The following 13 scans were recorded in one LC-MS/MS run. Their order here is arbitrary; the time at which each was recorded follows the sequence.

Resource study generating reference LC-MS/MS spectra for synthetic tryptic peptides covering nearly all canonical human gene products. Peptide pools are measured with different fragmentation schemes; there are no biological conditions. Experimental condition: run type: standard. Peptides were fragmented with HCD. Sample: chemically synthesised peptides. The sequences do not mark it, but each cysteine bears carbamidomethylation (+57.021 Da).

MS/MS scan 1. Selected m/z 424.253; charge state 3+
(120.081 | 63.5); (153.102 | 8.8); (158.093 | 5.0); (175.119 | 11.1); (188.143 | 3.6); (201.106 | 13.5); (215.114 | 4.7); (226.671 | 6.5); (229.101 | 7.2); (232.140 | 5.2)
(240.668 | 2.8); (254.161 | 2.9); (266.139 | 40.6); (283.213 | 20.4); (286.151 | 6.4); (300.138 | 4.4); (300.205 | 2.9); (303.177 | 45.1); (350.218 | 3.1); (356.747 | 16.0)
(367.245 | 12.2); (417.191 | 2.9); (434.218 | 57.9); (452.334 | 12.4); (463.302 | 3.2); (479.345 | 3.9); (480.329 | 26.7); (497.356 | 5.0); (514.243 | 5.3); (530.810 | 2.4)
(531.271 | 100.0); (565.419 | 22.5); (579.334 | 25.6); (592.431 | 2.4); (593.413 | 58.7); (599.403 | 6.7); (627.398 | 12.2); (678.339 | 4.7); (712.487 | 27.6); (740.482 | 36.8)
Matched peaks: 175.119 y1 +R, 232.140 y2 +G, 303.177 y3 +A, 434.218 y4 +M, 531.271 y5 +P, 266.139 y5++, 678.339 y6 +F, 530.810 y9++ +RIL, 579.334 y10++ +P, 367.245 b3 +LPR, 480.329 b4 +I, 240.668 b4++, 593.413 b5 +L, 740.482 b6 +F, 158.093 y1-NH3, 215.114 y2-NH3, 286.151 y3-NH3, 417.191 y4-NH3, 514.243 y5-NH3, 350.218 b3-NH3, 463.302 b4-NH3, 452.334 a4, 565.419 a5, 712.487 a6, 201.106 internal PM-CO, 229.101 internal PM, 254.161 internal PR, 300.138 internal PMA, 627.398 internal PRILF, 120.081 Imm-F
Shortlist:
1. LPRILFPMAGR, firm
RT (min): 44.8

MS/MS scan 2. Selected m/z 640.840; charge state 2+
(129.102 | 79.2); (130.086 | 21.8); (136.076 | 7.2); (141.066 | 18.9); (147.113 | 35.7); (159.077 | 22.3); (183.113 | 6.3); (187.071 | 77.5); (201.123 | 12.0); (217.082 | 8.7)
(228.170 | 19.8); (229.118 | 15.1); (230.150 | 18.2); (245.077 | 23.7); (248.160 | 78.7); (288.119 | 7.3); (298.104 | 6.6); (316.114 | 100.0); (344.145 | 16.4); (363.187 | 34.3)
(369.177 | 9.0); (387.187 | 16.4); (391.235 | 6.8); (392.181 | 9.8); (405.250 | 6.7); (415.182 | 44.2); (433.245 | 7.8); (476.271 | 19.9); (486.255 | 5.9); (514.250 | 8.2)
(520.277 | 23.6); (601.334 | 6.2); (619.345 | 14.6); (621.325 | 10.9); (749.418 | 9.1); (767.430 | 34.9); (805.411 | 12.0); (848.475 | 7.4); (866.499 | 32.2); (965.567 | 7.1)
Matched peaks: 147.113 y1 +K, 248.160 y2 +T, 363.187 y3 +D, 476.271 y4 +I, 767.430 y6 +KY, 866.499 y7 +V, 965.567 y8 +V, 187.071 b2 +AD, 316.114 b3 +E, 415.182 b4 +V, 514.250 b5 +V, 805.411 b7 +KY, 129.102 y1-H2O, 130.086 y1-NH3, 230.150 y2-H2O, 621.325 y5-H2O, 749.418 y6-H2O, 298.104 b3-H2O, 159.077 a2, 288.119 a3, 387.187 a4, 486.255 a5, 201.123 internal EV-CO, 217.082 internal DT, 228.170 internal VK, 229.118 internal EV, 245.077 internal DE, 344.145 internal DEV, 391.235 internal VKY, 392.181 internal YID, 405.250 internal KYI, 520.277 internal KYID, 136.076 Imm-Y
Shortlist:
1. ADEVVKYIDTK, firm
RT (min): 28.9

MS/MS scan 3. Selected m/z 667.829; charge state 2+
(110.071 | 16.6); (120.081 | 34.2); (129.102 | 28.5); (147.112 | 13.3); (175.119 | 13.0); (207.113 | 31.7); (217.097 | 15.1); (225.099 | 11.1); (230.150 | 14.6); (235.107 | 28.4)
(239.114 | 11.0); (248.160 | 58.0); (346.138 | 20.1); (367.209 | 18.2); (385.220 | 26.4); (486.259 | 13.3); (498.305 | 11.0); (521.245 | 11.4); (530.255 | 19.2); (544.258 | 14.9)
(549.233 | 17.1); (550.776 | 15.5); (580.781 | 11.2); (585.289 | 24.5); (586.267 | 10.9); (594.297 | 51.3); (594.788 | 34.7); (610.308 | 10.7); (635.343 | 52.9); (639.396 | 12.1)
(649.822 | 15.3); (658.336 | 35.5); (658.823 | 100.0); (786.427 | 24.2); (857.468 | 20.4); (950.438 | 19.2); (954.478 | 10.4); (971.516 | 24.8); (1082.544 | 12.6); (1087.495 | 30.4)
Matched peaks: 147.112 y1 +K, 248.160 y2 +T, 385.220 y3 +H, 498.305 y4 +I, 658.336 y5 +C, 786.427 y6 +K, 857.468 y7 +A, 971.516 y8 +N, 486.259 y8++, 550.776 y9++ +E, 594.297 y10++ +S, 235.107 b2 +FS, 549.233 b5 +ENA, 950.438 b8 +KCI, 1087.495 b9 +H, 544.258 b9++, 594.788 b10++ +T, 129.102 y1-H2O, 230.150 y2-H2O, 367.209 y3-H2O, 954.478 y8-NH3, 1082.544 y9-H2O, 585.289 y10-H2O++, 217.097 b2-H2O, 346.138 b3-H2O, 586.267 b10-NH3++, 207.113 a2, 658.823 precursor-H2O++, 239.114 internal HT, 110.071 Imm-H, 120.081 Imm-F
Shortlist:
1. FSENAKCIHTK, firm
RT (min): 14.8

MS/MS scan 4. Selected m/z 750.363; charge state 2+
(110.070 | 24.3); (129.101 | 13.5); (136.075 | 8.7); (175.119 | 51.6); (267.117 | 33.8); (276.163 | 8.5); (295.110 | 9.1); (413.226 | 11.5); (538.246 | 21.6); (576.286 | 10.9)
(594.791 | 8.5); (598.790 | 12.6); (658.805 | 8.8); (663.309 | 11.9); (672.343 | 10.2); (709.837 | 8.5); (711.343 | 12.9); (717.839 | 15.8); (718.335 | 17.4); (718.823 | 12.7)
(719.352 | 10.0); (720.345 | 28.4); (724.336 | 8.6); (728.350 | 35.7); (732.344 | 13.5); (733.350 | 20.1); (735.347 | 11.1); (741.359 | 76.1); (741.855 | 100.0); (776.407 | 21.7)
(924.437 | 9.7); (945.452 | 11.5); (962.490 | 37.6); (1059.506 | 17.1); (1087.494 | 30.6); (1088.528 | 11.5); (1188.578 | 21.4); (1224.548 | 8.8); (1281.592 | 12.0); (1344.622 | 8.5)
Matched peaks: 175.119 y1 +R, 276.163 y2 +T, 413.226 y3 +H, 576.286 y4 +Y, 776.407 y6 +SL, 962.490 y7 +W, 295.110 b2 +MY, 538.246 b4 +SR, 724.336 b5 +W, 924.437 b7 +SL, 1087.494 b8 +Y, 1224.548 b9 +H, 663.309 b10++ +T, 672.343 y5-NH3, 945.452 y7-NH3, 1188.578 y9-NH3, 594.791 y9-NH3++, 267.117 a2, 1059.506 a8, 741.359 precursor-H2O++, 741.855 precursor-NH3++, 110.070 Imm-H, 136.075 Imm-Y
Shortlist:
1. MYSRWSLYHTR, firm
RT (min): 28.0

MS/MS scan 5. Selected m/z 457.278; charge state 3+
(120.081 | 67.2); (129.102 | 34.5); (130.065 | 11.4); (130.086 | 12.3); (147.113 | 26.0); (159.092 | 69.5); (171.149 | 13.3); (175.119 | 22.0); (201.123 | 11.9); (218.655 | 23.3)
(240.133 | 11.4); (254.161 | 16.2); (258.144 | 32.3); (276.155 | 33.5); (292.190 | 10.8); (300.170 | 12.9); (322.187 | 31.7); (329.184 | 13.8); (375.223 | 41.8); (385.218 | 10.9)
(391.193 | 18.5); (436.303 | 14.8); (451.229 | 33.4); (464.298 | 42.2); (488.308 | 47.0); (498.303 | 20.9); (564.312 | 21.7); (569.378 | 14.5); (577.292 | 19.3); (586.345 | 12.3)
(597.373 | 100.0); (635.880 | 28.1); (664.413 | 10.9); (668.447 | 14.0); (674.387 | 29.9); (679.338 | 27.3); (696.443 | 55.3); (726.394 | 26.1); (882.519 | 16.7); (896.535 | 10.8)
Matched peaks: 147.113 y1 +K, 276.155 y2 +E, 375.223 y3 +V, 488.308 y4 +L, 674.387 y5 +W, 586.345 y9++, 635.880 y10++ +V, 597.373 b5, 696.443 b6 +V, 882.519 b7 +W, 498.303 b8++ +L, 129.102 y1-H2O, 130.086 y1-NH3, 258.144 y2-H2O, 329.184 y5-NH3++, 171.149 a2, 569.378 a5, 668.447 a6, 300.170 internal WL, 159.092 Imm-W
Shortlist:
1. VVRLEVWLVEK, firm
RT (min): 44.2

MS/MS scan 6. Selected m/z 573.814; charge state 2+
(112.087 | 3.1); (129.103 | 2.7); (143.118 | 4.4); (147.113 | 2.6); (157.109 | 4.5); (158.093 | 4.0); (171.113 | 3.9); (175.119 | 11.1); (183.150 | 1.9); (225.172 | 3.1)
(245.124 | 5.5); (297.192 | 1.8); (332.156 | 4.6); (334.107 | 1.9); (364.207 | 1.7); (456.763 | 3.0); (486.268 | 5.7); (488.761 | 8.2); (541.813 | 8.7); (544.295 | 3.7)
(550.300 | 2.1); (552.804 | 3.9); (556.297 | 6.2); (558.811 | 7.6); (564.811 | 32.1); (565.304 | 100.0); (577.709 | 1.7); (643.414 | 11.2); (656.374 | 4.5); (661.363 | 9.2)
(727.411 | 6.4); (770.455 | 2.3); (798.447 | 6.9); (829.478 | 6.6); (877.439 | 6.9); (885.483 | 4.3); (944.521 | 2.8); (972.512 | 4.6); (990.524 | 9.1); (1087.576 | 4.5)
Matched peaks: 175.119 y1 +R, 661.363 y7, 877.439 y9 +SE, 990.524 y10 +L, 486.268 b4, 656.374 b6 +GL, 727.411 b7 +A, 364.207 b7++, 798.447 b8 +A, 885.483 b9 +S, 972.512 b10 +S, 157.109 y1-H2O, 158.093 y1-NH3, 245.124 y2-NH3, 332.156 y3-NH3, 770.455 a8, 944.521 a10, 564.811 precursor-H2O++, 565.304 precursor-NH3++, 143.118 internal GL-CO, 171.113 internal GL, 112.087 Imm-R-NH3
Shortlist:
1. RLSEGLAASSR, firm
RT (min): 18.2

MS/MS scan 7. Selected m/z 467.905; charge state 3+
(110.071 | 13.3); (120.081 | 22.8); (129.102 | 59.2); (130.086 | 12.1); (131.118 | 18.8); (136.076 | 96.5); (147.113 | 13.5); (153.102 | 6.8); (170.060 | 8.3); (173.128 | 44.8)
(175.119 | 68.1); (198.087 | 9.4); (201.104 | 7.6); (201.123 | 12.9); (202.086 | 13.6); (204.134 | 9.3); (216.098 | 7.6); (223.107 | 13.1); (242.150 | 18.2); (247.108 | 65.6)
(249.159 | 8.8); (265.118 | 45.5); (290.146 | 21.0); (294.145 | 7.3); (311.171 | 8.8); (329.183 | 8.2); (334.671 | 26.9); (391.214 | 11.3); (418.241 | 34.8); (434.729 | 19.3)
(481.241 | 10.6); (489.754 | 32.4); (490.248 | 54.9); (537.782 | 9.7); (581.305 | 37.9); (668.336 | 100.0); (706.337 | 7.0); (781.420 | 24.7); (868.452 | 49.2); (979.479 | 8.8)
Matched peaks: 175.119 y1 +R, 290.146 y2 +D, 418.241 y3 +K, 581.305 y4 +Y, 668.336 y5 +S, 334.671 y5++, 781.420 y6 +L, 391.214 y6++, 868.452 y7 +S, 434.729 y7++, 979.479 y8-NH3, 489.754 y8-H2O++, 490.248 y8-NH3++, 265.118 a2, 173.128 internal SL-CO, 198.087 internal QS-H2O, 201.123 internal SL, 216.098 internal QS, 242.150 internal LQ, 311.171 internal LQS-H2O, 329.183 internal LQS, 136.076 Imm-Y
Shortlist:
1. EYLQSLSYKDR, firm
RT (min): 28.5

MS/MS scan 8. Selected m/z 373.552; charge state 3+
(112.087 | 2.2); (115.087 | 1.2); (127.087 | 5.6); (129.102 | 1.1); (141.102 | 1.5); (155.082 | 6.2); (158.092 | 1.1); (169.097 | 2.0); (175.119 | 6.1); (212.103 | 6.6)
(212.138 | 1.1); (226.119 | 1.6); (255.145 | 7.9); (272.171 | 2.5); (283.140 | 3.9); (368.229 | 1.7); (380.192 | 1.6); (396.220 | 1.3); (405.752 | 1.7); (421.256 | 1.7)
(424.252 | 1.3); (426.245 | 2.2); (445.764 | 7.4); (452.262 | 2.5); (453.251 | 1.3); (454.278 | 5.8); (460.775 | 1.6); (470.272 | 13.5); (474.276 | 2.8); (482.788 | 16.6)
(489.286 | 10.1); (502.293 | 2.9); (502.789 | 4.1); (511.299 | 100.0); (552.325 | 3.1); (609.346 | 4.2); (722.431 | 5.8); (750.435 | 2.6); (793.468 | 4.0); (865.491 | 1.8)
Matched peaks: 175.119 y1 +R, 272.171 y2 +P, 470.272 y4 +PT, 405.752 y7++ +ALR, 454.278 y8++ +P, 482.788 y9++ +G, 511.299 y10++ +G, 155.082 b2 +PG, 212.103 b3 +G, 380.192 b5 +PA, 158.092 y1-NH3, 255.145 y2-NH3, 452.262 y4-H2O, 453.251 y4-NH3, 609.346 y5-NH3, 722.431 y6-NH3, 793.468 y7-NH3, 445.764 y8-NH3++, 474.276 y9-NH3++, 502.293 y10-H2O++, 502.789 y10-NH3++, 127.087 a2, 141.102 internal PA-CO, 169.097 internal PA, 226.119 internal GPA, 283.140 internal GGPA, 112.087 Imm-R-NH3
Shortlist:
1. PGGPALRPTPR, firm
RT (min): 18.0

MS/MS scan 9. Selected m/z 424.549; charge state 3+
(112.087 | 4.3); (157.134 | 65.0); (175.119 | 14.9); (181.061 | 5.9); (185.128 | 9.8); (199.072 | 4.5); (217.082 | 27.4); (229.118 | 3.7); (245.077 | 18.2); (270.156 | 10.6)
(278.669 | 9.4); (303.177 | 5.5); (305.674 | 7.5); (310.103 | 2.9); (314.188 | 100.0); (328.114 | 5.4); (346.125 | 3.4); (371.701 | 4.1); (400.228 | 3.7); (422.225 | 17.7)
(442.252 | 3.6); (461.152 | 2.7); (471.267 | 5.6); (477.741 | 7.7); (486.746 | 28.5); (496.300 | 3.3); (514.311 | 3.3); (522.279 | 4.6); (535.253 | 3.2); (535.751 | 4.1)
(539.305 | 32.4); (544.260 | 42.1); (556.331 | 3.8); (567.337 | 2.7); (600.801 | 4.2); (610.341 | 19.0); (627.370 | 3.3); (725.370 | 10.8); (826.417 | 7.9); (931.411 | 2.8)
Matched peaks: 175.119 y1 +R, 303.177 y2 +Q, 556.331 y4 +PR, 278.669 y4++, 627.370 y5 +A, 314.188 y5++, 371.701 y6++ +D, 422.225 y7++ +T, 486.746 y8++ +E, 544.260 y9++ +D, 600.801 y10++ +L, 185.128 b2 +AL, 442.252 y3-NH3, 539.305 y4-NH3, 270.156 y4-NH3++, 610.341 y5-NH3, 305.674 y5-NH3++, 725.370 y6-NH3, 826.417 y7-NH3, 477.741 y8-H2O++, 535.253 y9-H2O++, 535.751 y9-NH3++, 157.134 a2, 199.072 internal TD-H2O, 217.082 internal TD, 229.118 internal LD, 245.077 internal DE, 328.114 internal DET-H2O, 346.125 internal DET, 461.152 internal DETD, 112.087 Imm-R-NH3
Shortlist:
1. ALDETDAPRQR, firm
RT (min): 15.4

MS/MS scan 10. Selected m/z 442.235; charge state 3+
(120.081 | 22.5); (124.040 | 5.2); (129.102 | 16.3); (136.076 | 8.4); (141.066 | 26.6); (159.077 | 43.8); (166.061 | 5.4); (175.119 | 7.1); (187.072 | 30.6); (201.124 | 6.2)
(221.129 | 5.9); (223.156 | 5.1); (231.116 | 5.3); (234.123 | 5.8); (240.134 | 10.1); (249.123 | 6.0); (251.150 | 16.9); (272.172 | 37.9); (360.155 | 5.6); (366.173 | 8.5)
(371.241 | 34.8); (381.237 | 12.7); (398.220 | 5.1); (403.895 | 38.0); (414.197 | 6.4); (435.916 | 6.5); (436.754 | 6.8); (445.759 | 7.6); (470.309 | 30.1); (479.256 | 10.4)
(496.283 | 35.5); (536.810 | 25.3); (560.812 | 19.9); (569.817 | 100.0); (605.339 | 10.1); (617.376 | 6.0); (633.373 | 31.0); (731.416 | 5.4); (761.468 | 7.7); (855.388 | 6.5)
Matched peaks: 175.119 y1 +R, 272.172 y2 +P, 371.241 y3 +V, 470.309 y4 +V, 633.373 y5 +Y, 761.468 y6 +K, 381.237 y6++, 445.759 y7++ +E, 496.283 y8++ +T, 569.817 y9++ +F, 187.072 b2 +GE, 855.388 b7, 436.754 y7-H2O++, 560.812 y9-H2O++, 159.077 a2, 221.129 internal FT-CO, 249.123 internal FT, 120.081 Imm-F, 136.076 Imm-Y
Shortlist:
1. GEFTEKYVVPR, firm
RT (min): 28.3

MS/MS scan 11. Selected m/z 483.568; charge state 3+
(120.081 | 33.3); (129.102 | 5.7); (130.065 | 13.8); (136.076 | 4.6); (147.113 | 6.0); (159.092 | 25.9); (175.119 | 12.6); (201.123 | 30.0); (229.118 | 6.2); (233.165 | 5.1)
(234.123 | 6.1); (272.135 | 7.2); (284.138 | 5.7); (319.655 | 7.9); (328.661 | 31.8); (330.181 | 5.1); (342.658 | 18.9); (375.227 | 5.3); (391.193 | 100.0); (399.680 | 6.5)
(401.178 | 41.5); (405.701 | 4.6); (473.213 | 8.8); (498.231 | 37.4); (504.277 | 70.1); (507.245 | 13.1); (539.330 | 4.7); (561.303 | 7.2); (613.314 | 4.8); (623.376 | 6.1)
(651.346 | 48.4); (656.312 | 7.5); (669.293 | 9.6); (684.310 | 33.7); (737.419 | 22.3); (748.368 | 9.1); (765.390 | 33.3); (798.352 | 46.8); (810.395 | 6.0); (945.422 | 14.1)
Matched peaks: 175.119 y1 +R, 391.193 y3 +SE, 504.277 y4 +I, 651.346 y5 +F, 765.390 y6 +N, 272.135 b2 +RD, 401.178 b3 +E, 498.231 b4 +P, 684.310 b5 +W, 342.658 b5++, 798.352 b6 +N, 399.680 b6++, 945.422 b7 +F, 473.213 b7++, 748.368 y6-NH3, 656.312 a5, 201.123 internal IS, 284.138 internal PW, 120.081 Imm-F, 159.092 Imm-W
Shortlist:
1. RDEPWNFISER, firm
RT (min): 39.4

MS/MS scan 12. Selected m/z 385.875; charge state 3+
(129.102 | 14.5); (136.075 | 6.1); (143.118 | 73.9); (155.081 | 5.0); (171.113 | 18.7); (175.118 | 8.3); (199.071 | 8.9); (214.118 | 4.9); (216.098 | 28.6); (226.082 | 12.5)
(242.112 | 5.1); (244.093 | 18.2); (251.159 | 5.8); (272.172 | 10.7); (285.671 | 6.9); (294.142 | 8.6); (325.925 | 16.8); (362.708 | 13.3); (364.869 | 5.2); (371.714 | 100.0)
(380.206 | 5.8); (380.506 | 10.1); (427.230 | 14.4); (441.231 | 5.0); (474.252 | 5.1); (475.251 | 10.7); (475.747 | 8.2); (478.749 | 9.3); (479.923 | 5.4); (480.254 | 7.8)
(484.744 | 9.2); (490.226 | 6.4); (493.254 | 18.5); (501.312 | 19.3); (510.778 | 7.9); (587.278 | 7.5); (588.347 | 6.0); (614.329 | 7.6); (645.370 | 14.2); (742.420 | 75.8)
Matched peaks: 501.312 y4, 251.159 y4++, 588.347 y5 +S, 645.370 y6 +G, 742.420 y7 +P, 371.714 y7++, 493.254 y9++ +NE, 171.113 b2 +AV, 129.102 y1-H2O, 285.671 y5-H2O++, 362.708 y7-H2O++, 427.230 y8-H2O++, 484.744 y9-NH3++, 143.118 a2, 380.206 precursor-NH3+++, 155.081 internal PG, 214.118 internal VN, 216.098 internal NE-CO, 226.082 internal NE-H2O, 242.112 internal PGS, 244.093 internal NE
Shortlist:
1. AVNEPGSPTRK, firm
RT (min): 13.8

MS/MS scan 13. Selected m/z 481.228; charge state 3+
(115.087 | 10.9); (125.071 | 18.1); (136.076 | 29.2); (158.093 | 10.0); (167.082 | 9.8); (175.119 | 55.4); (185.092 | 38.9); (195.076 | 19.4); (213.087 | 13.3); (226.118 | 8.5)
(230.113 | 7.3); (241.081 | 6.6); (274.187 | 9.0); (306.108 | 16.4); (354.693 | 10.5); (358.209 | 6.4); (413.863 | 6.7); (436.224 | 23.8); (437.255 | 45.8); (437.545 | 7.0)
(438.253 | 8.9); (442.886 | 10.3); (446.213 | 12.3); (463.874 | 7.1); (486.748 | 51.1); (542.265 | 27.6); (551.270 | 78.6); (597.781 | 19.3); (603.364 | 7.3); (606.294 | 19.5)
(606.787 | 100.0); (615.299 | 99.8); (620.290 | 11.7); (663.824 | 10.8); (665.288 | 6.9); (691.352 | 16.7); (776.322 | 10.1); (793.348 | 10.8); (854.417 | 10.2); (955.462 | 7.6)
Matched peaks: 175.119 y1 +R, 274.187 y2 +V, 437.255 y3 +Y, 354.693 y5++ +RD, 436.224 y6++ +Y, 486.748 y7++ +T, 551.270 y8++ +E, 615.299 y9++ +Q, 663.824 y10++ +P, 442.886 y10+++, 213.087 b2 +DP, 158.093 y1-NH3, 691.352 y5-NH3, 854.417 y6-NH3, 955.462 y7-NH3, 542.265 y8-H2O++, 606.294 y9-H2O++, 606.787 y9-NH3++, 195.076 b2-H2O, 185.092 a2, 226.118 internal PQ, 136.076 Imm-Y
Shortlist:
1. DPQETYRDYVR, firm
RT (min): 26.4